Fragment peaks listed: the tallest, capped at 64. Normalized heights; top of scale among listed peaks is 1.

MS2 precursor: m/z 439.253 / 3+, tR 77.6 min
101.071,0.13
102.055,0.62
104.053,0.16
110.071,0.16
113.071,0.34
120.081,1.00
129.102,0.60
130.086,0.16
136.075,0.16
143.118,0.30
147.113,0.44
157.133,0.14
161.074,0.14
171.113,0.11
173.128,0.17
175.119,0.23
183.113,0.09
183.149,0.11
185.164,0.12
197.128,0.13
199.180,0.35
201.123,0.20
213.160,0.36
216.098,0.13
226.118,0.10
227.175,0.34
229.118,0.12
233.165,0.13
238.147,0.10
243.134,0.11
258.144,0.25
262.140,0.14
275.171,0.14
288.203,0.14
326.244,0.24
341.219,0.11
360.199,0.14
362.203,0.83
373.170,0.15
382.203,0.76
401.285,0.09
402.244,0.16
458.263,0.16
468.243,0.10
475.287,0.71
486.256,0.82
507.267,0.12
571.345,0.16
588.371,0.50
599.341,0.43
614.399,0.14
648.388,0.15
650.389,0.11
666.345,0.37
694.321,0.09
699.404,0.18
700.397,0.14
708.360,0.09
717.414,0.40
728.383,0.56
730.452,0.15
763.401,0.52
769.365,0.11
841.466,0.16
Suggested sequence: KEDILELLSQK
ID confidence: 99%
Formula: C58H102N14O20
Bonds covered: 9 of 10
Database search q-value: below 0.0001
Protein match: UDP-N-acetylmuramate--L-alanine ligase (murC, A0A6N2X378)
Taxon: Bacteroides intestinalis
Neutral mass: 1314.737 Da
Residues the ladder does not order: K1-E2
Peak identities:
- imm Q, 101.071
- imm E, 102.055
- y1-H2O, 129.102
- y1-NH3, 130.086
- y1, 147.113
- y4++, 238.147
- b2, 258.144
- y2, 275.171
- y3, 362.203
- b3, 373.170
- y4-NH3, 458.263
- b4-H2O, 468.243
- y4, 475.287
- b4, 486.256
- y5-NH3, 571.345
- y5, 588.371
- b5, 599.341
- y6-H2O, 699.404
- y6, 717.414
- b6, 728.383
- b7, 841.466

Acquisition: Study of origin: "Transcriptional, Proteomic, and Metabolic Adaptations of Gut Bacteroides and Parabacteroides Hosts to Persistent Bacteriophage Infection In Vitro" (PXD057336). Proteins were cut into peptides with trypsin. Acquisition: HCD on Orbitrap Exploris 480.